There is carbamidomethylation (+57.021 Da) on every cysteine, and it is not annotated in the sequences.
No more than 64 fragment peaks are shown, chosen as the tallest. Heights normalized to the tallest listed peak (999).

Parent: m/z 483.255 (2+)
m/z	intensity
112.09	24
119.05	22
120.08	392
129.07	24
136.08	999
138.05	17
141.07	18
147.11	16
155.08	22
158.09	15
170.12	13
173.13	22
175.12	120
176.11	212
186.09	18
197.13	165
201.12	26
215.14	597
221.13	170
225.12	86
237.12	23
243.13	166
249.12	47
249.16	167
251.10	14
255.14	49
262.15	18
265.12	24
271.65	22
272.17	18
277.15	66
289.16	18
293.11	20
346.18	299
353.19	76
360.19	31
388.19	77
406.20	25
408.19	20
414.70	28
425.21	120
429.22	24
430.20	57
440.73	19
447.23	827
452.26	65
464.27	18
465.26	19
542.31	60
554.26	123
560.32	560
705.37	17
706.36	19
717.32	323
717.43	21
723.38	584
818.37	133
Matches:
  ELYLTGNR, 99%
Calculated mass: 964.4978 Da; Backbone bonds with an ion: 6 of 7; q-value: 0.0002; Protein match: Podocan (PODN, A0A8C0MCL0); Measured neutral mass: 964.495 Da
Peak annotations: y1 = 175.12, y2 = 289.16, y3 = 346.18, y4 = 447.23, y5 = 560.32, y6 = 723.38, b2 = 243.13, b3 = 406.20, y1-NH3 = 158.09, y4-H2O = 429.22, y4-NH3 = 430.20, y5-H2O = 542.31, y5-H2O 2+ = 271.65, y6-H2O = 705.37, y6-H2O 2+ = 353.19, b2-H2O = 225.12, b3-H2O = 388.19, a2 = 215.14, internal LY-CO = 249.16, internal LY = 277.15, R-NH3 immonium = 112.09, Y immonium = 136.08
Looks chimeric with: FTYEYSR/2 at m/z 483.22, with b2 = 249.12, y2 = 262.15, y3 = 425.21, y4 = 554.26, y5 = 717.32, y6 = 818.37

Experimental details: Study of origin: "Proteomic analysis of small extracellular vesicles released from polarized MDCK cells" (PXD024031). Biological source: Canis lupus familiaris. Sample details: strain: MDCK; material: small extracellular vesicles (100,000 g pellet) from conditioned medium; medium: culture medium without fetal bovine serum. Proteolysis was carried out with trypsin. Instrument used: Q Exactive.